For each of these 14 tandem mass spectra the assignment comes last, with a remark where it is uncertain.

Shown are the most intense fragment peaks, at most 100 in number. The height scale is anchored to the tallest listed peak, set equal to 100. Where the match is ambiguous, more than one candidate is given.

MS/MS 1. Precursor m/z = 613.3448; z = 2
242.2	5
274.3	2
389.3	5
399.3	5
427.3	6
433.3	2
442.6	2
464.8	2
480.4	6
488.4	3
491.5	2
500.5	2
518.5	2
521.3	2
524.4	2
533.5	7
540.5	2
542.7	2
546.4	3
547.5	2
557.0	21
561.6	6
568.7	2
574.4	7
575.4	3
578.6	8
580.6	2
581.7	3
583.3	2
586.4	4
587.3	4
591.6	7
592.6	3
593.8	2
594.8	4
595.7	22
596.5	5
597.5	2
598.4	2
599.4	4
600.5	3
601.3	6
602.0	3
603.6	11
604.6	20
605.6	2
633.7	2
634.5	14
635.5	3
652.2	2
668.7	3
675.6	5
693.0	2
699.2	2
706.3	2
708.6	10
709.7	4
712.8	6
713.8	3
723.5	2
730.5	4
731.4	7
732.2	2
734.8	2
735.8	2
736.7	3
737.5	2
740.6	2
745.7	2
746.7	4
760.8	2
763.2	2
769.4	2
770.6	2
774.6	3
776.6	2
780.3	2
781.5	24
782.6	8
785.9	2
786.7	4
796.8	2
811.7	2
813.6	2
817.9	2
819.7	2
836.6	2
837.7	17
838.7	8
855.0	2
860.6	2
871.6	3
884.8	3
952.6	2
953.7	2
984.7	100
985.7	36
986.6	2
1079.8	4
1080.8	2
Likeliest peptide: LKFEVEYGLK, very strong, 99%
Share of listed intensity explained: 44% | Cleavages seen: 6 of 9
Peak annotations: 480.4 = y4 | 708.6 = y6 | 837.7 = y7 | 984.7 = y8 | 557.0 = y9++ | 389.3 = b3 | 518.5 = b4 | 746.7 = b6 | 1079.8 = b9 | 591.6 = y5-H2O | 604.6 = prec-H2O++ | 709.7 = y6 isotope | 838.7 = y7 isotope | 985.7 = y8 isotope | 1080.8 = b9 isotope

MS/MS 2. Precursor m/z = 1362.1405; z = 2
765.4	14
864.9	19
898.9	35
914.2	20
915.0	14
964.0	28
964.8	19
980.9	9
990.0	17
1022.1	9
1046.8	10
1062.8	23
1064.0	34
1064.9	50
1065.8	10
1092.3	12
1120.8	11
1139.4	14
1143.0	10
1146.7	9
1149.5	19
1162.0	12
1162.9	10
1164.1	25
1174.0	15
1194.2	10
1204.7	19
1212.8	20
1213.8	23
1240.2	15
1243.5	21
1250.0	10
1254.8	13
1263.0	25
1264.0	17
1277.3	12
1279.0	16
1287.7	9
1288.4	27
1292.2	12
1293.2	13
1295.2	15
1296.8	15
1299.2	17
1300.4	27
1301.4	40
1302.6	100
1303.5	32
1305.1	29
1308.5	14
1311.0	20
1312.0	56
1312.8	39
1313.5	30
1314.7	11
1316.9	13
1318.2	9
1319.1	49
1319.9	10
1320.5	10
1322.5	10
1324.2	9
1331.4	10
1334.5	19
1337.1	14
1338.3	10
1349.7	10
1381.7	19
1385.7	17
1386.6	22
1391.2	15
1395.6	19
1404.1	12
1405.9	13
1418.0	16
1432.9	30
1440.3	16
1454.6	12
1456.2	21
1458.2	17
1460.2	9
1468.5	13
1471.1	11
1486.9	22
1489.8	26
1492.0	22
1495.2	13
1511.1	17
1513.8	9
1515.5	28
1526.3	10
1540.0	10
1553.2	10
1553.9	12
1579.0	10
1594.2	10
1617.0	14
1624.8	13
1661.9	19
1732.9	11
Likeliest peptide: EEQIFTADEEVGQTFTPSIAEPER, weak, 60%; else something unlisted, weak, 40%
Peak annotations: 898.9 = y8 | 1146.7 = y10 | 1432.9 = y13 | 1064.0 = b9 | 1046.8 = b9-NH3

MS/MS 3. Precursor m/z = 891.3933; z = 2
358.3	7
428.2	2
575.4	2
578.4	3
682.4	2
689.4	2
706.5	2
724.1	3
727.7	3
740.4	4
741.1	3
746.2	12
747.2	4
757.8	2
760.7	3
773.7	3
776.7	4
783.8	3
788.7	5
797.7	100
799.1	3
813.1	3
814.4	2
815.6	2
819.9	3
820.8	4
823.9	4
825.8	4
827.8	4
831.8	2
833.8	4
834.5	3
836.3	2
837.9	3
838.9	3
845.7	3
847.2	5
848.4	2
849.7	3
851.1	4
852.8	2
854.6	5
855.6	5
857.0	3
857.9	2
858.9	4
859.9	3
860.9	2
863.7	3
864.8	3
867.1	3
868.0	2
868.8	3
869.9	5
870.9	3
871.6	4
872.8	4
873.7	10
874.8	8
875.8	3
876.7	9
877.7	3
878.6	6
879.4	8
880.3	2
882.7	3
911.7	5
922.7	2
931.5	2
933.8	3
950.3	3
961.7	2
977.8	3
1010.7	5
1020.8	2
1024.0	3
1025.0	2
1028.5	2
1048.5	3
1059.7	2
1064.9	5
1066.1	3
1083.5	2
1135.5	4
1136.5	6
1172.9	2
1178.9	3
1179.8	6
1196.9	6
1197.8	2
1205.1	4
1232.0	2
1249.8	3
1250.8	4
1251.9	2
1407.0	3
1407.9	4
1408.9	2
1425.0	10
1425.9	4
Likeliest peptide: GMPGNEWVNDSTSPYK, strong, 90%
Share of listed intensity explained: 27% | Cleavages seen: 4 of 15
Peak annotations: 797.7 = y7 | 911.7 = y8 | 1010.7 = y9 | 1196.9 = y10 | 871.6 = b8 | 1178.9 = y10-H2O | 1197.8 = y10 isotope

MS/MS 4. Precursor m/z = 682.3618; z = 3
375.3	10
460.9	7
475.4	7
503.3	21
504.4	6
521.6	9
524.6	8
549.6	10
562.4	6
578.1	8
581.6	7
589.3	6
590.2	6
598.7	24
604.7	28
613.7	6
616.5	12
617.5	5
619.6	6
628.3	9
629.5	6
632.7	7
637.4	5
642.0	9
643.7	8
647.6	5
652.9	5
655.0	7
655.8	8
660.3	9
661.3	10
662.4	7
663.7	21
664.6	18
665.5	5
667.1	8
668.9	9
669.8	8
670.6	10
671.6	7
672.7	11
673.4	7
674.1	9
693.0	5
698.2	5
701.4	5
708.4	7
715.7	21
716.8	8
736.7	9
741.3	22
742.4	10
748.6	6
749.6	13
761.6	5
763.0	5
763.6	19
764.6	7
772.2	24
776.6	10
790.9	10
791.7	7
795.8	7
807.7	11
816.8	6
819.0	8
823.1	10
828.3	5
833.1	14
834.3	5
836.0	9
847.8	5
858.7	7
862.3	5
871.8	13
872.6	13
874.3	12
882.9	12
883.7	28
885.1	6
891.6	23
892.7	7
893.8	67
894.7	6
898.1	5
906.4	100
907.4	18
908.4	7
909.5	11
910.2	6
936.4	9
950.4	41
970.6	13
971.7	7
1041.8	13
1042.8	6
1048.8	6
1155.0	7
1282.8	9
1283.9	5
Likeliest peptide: YAPGPNAAEVALQFLQDLK, very strong, 99%
Share of listed intensity explained: 36% | Cleavages seen: 10 of 18
Peak annotations: 375.3 = y3 | 503.3 = y4 | 616.5 = y5 | 763.6 = y6 | 891.6 = y7 | 906.4 = y17++ | 970.6 = b10 | 521.6 = b11++ | 578.1 = b12++ | 1282.8 = b13 | 642.0 = b13++ | 715.7 = b14++ | 836.0 = b16++ | 893.8 = b17++ | 950.4 = b18++ | 504.4 = y4 isotope | 617.5 = y5 isotope | 764.6 = y6 isotope | 892.7 = y7 isotope | 971.7 = b10 isotope | 1283.9 = b13 isotope

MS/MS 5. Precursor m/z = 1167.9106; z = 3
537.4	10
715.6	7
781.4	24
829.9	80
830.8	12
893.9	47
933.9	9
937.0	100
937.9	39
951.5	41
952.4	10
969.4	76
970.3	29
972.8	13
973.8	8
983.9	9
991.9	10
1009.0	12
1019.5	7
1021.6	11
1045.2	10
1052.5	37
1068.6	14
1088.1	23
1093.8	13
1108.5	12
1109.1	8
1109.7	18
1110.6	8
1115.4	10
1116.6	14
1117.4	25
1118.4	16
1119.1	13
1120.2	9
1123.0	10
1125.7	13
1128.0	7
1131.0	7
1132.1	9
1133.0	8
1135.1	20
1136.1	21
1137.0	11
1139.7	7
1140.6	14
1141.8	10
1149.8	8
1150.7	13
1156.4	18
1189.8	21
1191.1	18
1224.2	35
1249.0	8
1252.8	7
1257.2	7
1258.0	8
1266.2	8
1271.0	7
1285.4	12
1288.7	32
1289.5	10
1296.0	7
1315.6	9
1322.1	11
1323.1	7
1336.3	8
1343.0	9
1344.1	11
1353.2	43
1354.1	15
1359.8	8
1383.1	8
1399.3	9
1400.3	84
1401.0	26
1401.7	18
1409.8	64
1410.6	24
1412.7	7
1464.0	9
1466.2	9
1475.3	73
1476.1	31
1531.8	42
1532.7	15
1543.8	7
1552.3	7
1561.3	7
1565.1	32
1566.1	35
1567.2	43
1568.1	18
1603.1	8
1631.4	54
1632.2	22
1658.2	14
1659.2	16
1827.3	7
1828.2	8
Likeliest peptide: QLGAALMLEETLESDDKPPPAWHGTVWEQPR, strong, 90%
Share of listed intensity explained: 17% | Cleavages seen: 8 of 30
Peak annotations: 715.6 = y5 | 1109.7 = y9 | 893.9 = y15++ | 951.5 = y16++ | 1009.0 = y17++ | 1052.5 = y18++ | 1116.6 = y19++ | 1567.2 = y27++ | 1045.2 = y27+++ | 1543.8 = y13-NH3 | 537.4 = b6-NH3 | 1139.7 = b11-H2O | 1140.6 = b11-NH3 | 1252.8 = b12-H2O | 781.4 = b8-NH3 or y13++ | 1068.6 = b20++ or y28+++ | 1110.6 = y9 isotope | 1141.8 = b11-NH3 isotope

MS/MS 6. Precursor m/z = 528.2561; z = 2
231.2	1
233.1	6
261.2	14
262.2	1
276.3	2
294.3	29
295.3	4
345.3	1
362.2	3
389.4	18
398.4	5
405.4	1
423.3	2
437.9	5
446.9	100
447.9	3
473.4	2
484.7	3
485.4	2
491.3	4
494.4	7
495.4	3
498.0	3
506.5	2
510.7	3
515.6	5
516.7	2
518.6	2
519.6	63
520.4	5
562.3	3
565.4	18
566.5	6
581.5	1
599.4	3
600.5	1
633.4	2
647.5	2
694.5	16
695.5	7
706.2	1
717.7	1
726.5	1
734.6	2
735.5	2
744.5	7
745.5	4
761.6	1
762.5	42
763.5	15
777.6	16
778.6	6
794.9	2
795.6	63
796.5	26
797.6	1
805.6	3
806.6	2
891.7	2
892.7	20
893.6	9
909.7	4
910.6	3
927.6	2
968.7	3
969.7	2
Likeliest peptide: YPTEAAEFK, very strong, 99%
Share of listed intensity explained: 85% | Cleavages seen: 8 of 8
Peak annotations: 294.3 = y2 | 494.4 = y4 | 565.4 = y5 | 694.5 = y6 | 795.6 = y7 | 398.4 = y7++ | 892.7 = y8 | 446.9 = y8++ | 261.2 = b2 | 362.2 = b3 | 491.3 = b4 | 562.3 = b5 | 633.4 = b6 | 762.5 = b7 | 909.7 = b8 | 276.3 = y2-H2O | 777.6 = y7-H2O | 389.4 = y7-H2O++ | 744.5 = b7-H2O | 519.6 = prec-H2O++ | 495.4 = y4 isotope | 566.5 = y5 isotope | 695.5 = y6 isotope | 745.5 = b7-H2O isotope | 763.5 = b7 isotope | 796.5 = y7 isotope | 893.6 = y8 isotope | 910.6 = b8 isotope

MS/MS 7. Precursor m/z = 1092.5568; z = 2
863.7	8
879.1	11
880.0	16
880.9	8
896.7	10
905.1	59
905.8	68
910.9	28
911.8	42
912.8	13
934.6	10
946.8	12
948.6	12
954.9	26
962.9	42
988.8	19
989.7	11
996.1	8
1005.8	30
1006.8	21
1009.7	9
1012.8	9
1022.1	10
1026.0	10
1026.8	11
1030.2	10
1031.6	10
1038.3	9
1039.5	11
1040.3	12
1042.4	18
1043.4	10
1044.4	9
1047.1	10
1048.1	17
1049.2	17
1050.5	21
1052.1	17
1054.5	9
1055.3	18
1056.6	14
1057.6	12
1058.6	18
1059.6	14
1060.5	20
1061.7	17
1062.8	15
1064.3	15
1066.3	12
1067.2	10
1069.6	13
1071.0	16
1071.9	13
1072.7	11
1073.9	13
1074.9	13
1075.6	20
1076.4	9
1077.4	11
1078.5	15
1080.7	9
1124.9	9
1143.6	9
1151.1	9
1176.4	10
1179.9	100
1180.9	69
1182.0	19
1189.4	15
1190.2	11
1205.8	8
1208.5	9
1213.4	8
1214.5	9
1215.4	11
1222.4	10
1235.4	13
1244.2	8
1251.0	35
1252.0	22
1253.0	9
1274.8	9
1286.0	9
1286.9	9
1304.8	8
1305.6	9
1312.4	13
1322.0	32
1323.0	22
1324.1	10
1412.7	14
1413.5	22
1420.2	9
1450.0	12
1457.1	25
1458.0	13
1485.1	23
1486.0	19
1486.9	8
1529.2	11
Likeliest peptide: FEVPLNYAAPSDSTISVFAR, strong, 90%
Share of listed intensity explained: 29% | Cleavages seen: 6 of 19
Peak annotations: 1179.9 = y11 | 1251.0 = y12 | 1322.0 = y13 | 1485.1 = y14 | 905.1 = y17++ | 934.6 = b8 | 1005.8 = b9 | 1304.8 = b12 | 988.8 = b9-NH3 | 863.7 = b7 or y8-NH3 | 989.7 = b9-NH3 isotope | 1006.8 = b9 isotope | 1180.9 = y11 isotope | 1252.0 = y12 isotope | 1323.0 = y13 isotope | 1486.0 = y14 isotope

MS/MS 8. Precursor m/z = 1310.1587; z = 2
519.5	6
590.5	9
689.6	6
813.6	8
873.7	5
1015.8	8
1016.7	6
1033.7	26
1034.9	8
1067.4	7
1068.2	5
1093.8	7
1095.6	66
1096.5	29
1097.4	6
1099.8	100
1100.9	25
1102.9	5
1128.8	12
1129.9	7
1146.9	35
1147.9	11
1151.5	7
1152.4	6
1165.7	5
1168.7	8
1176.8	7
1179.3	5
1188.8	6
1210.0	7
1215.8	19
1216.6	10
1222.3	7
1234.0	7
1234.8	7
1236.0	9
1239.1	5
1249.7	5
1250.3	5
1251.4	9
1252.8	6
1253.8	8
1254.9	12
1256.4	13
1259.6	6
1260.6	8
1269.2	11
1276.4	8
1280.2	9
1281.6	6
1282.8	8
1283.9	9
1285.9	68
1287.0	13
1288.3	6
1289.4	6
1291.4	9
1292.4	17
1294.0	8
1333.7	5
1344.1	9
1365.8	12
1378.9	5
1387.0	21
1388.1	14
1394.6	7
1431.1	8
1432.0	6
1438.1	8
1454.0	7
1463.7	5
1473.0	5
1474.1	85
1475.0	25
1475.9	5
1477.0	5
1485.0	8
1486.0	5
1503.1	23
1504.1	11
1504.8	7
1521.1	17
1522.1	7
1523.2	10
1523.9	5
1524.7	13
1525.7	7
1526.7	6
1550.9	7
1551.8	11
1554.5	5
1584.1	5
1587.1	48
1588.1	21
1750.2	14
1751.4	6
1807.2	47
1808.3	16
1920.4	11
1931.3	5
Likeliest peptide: ALEQEEIGYLSTWPEALVAWWK, very strong, 99%
Share of listed intensity explained: 57% | Cleavages seen: 12 of 21
Peak annotations: 519.5 = y3 | 590.5 = y4 | 689.6 = y5 | 873.7 = y7 | 1099.8 = y9 | 1285.9 = y10 | 1387.0 = y11 | 1474.1 = y12 | 1587.1 = y13 | 1750.2 = y14 | 1807.2 = y15 | 1920.4 = y16 | 813.6 = b7 | 1033.7 = b9 | 1146.9 = b10 | 1234.0 = b11 | 1521.1 = b13 | 1931.3 = b17 | 1015.8 = b9-H2O | 1128.8 = b10-H2O | 1215.8 = b11-H2O | 1503.1 = b13-H2O | 1034.9 = b9 isotope | 1100.9 = y9 isotope | 1147.9 = b10 isotope | 1216.6 = b11-H2O isotope | 1287.0 = y10 isotope | 1388.1 = y11 isotope | 1475.0 = y12 isotope | 1504.1 = b13-H2O isotope | 1522.1 = b13 isotope | 1588.1 = y13 isotope | 1751.4 = y14 isotope | 1808.3 = y15 isotope

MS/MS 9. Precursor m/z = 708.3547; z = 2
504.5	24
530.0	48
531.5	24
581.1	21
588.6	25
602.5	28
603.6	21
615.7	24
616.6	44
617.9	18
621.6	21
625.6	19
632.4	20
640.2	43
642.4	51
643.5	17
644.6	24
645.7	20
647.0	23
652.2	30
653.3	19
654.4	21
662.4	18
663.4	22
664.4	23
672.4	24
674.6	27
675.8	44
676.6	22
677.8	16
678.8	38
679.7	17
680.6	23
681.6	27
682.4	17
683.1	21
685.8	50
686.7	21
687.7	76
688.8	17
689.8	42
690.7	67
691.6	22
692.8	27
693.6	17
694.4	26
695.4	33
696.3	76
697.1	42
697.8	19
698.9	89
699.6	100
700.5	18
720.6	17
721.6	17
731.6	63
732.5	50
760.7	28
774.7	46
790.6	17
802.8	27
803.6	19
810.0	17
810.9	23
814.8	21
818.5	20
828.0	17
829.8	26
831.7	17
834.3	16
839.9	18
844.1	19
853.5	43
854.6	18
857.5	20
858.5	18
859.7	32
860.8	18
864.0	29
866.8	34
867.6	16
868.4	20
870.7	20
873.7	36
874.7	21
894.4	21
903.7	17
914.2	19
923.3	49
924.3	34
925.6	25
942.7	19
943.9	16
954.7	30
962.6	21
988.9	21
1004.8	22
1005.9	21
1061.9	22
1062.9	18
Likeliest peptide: GGPAEMVATQLDAR, strong, 85%; else something unlisted, very weak, 15%
Share of listed intensity explained: 12% | Cleavages seen: 5 of 13
Peak annotations: 602.5 = y5 | 774.7 = y7 | 873.7 = y8 | 1004.8 = y9 | 642.4 = b7 | 942.7 = b10 | 699.6 = prec-H2O++ | 643.5 = b7 isotope | 874.7 = y8 isotope

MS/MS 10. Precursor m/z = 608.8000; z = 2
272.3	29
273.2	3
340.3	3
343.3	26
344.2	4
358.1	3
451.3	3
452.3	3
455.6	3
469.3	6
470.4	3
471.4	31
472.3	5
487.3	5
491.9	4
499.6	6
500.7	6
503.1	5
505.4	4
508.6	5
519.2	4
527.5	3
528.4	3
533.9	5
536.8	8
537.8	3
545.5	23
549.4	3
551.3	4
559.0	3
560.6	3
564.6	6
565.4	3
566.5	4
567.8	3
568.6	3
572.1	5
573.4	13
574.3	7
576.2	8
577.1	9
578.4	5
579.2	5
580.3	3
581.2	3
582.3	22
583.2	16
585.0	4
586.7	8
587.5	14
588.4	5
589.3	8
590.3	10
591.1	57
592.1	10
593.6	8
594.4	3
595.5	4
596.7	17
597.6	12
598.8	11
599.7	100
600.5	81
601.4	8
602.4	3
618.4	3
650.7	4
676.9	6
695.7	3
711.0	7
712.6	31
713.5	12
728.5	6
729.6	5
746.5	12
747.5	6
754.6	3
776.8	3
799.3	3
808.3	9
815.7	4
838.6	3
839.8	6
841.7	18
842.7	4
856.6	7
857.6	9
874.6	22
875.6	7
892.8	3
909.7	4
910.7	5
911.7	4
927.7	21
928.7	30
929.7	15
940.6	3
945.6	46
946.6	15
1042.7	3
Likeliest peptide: GSGSSELQQAPR, very strong, 99%
Share of listed intensity explained: 36% | Cleavages seen: 8 of 11
Peak annotations: 272.3 = y2 | 343.3 = y3 | 471.4 = y4 | 712.6 = y6 | 841.7 = y7 | 928.7 = y8 | 505.4 = b6 | 618.4 = b7 | 746.5 = b8 | 874.6 = b9 | 945.6 = b10 | 1042.7 = b11 | 910.7 = y8-H2O | 487.3 = b6-H2O | 728.5 = b8-H2O | 856.6 = b9-H2O | 857.6 = b9-NH3 | 927.7 = b10-H2O | 472.3 = y4 isotope | 713.5 = y6 isotope | 747.5 = b8 isotope | 842.7 = y7 isotope | 875.6 = b9 isotope | 929.7 = y8 isotope | 946.6 = b10 isotope

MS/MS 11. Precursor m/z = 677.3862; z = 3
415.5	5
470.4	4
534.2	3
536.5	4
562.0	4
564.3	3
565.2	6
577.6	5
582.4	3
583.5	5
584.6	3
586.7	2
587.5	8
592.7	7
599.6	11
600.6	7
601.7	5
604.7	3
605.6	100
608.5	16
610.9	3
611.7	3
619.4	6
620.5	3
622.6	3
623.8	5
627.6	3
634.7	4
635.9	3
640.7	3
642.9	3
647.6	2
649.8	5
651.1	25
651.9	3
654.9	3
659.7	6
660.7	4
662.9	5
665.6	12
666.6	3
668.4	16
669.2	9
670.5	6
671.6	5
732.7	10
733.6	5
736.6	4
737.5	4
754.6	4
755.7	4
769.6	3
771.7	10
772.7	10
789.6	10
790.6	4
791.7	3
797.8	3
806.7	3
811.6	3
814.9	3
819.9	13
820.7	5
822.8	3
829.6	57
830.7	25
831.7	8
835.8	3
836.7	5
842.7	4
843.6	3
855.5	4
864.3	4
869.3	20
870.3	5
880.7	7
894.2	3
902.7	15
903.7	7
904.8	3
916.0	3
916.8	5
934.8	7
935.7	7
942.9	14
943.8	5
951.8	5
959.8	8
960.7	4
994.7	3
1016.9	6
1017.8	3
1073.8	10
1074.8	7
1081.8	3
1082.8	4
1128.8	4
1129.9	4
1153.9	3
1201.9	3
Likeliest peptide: FRDTVLGLGGGKPPLEVFK, very strong, 99%
Share of listed intensity explained: 33% | Cleavages seen: 10 of 18
Peak annotations: 732.7 = y6 | 829.6 = y7 | 1128.8 = y11 | 619.4 = b5 | 789.6 = b7 | 902.7 = b8 | 959.8 = b9 | 1073.8 = b11 | 1201.9 = b12 | 819.9 = b16++ | 869.3 = b17++ | 942.9 = b18++ | 771.7 = b7-H2O | 620.5 = b5 isotope | 733.6 = y6 isotope | 790.6 = b7 isotope | 830.7 = y7 isotope | 903.7 = b8 isotope | 960.7 = b9 isotope | 1074.8 = b11 isotope | 1129.9 = y11 isotope

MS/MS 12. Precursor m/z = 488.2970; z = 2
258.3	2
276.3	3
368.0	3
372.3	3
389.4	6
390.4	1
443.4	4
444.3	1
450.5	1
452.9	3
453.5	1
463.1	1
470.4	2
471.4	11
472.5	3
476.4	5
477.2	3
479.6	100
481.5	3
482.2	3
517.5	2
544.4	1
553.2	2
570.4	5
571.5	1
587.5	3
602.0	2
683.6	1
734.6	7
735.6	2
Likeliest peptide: QIFVVIEK, weak, 60%; else something unlisted, weak, 40%
Peak annotations: 276.3 = y2 | 734.6 = y6 | 368.0 = y6++ | 258.3 = y2-H2O | 372.3 = b3-NH3 | 471.4 = b4-NH3 or y4-NH3 | 479.6 = prec-H2O++ | 735.6 = y6 isotope

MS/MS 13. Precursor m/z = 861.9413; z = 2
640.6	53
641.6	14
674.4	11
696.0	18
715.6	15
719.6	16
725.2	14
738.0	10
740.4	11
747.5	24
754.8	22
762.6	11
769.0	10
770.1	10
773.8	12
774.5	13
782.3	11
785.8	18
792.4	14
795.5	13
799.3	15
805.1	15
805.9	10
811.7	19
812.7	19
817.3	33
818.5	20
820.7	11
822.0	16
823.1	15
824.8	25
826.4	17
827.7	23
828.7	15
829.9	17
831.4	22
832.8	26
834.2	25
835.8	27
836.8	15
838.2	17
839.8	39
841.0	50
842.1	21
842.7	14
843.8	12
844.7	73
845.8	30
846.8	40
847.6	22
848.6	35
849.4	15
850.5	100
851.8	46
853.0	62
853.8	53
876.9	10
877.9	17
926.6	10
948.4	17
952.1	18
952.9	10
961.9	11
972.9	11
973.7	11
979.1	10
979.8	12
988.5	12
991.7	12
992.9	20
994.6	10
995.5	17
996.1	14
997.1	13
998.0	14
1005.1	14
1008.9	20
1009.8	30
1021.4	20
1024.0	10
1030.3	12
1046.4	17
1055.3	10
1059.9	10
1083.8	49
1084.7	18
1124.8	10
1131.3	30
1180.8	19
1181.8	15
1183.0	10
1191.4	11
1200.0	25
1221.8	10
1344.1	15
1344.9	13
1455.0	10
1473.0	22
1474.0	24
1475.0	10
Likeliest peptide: HLEYGDGTPLPPDALK, strong, 90%
Share of listed intensity explained: 20% | Cleavages seen: 4 of 15
Peak annotations: 640.6 = y6 | 850.5 = y8 | 1008.9 = y10 | 1473.0 = y14 | 715.6 = b6 | 1083.8 = b10 | 1180.8 = y12 or b11 | 853.0 = prec-H2O++ | 641.6 = y6 isotope | 1084.7 = b10 isotope | 1474.0 = y14 isotope

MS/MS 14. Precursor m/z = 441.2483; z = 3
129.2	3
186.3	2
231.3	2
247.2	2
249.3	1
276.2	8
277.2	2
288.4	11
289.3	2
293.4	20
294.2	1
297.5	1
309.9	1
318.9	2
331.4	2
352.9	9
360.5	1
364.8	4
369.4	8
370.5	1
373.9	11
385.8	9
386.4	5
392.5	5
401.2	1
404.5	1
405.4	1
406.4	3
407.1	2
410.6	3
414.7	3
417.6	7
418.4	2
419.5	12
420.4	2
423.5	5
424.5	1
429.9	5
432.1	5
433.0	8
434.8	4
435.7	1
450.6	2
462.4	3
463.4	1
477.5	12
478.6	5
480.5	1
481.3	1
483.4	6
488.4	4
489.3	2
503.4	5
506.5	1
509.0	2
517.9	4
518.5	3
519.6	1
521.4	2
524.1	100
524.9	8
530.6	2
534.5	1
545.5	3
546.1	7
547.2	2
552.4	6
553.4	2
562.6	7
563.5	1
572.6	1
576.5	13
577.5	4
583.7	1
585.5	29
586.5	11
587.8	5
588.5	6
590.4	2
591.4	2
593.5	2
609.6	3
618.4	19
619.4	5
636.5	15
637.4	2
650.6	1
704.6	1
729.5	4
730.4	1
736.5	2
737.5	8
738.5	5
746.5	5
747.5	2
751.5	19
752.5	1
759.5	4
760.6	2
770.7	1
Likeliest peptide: FKFEGKPAELR, very strong, 99%
Share of listed intensity explained: 39% | Cleavages seen: 7 of 10
Peak annotations: 288.4 = y2 | 488.4 = y4 | 585.5 = y5 | 293.4 = y5++ | 385.8 = y7++ | 524.1 = y9++ | 276.2 = b2 | 423.5 = b3 | 552.4 = b4 | 609.6 = b5 | 737.5 = b6 | 424.5 = b3 isotope | 553.4 = b4 isotope | 586.5 = y5 isotope

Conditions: Origin (species): Selaginella moellendorffii. Co-fractionation mass spectrometry of a native protein extract from the spike moss Selaginella moellendorffii to discover conserved protein complexes. One extract from green tissue was separated by size exclusion chromatography and by a triple-column ion exchange series, and each fraction was analysed by LC-MS/MS. Digestion of the proteins employed trypsin. Instrument: Orbitrap Fusion Lumos. Fragment masses are of low resolution, good to about 0.5 m/z.